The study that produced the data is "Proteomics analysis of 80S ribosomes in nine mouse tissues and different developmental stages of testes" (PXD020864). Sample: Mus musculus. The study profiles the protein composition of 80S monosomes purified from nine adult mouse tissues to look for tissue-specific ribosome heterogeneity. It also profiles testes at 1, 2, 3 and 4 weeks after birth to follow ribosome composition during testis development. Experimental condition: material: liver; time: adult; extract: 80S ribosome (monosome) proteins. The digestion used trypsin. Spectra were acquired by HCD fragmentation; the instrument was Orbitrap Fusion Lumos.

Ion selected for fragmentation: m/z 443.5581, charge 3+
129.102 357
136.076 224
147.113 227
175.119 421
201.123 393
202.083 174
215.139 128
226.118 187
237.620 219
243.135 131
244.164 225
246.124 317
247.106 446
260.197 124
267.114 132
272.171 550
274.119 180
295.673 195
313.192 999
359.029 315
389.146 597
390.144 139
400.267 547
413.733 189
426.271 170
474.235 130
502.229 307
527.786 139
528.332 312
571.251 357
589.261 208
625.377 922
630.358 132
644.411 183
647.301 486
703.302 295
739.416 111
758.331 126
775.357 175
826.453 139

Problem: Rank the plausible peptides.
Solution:
- (pyro)-QYDISNPQKPR 0.99

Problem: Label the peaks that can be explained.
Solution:
y(5)^2+ 313.192
y(5) 625.377
y(2) 272.171
y(3) 400.267
a(2) 247.106
y(1) 175.119
int(IS) 201.123
imm Y 136.076
y(7)^2+ 413.733
int(PQ) 226.118
int(SN) 202.083
y(7) 826.453
y(9)^2+ 527.786
y(6) 739.416

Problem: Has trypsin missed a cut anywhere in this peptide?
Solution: No site was missed.

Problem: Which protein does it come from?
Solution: Selenium-binding protein 2 (Selenbp2, Q63836), residues 334 to 344 (shared; other genes: 1).

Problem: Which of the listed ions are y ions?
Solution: y1, y2, y3, y5, y6, y7 and y9.

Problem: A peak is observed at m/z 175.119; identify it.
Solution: At m/z 175.119: y(1), corresponding to the last residue (R), charge 1+.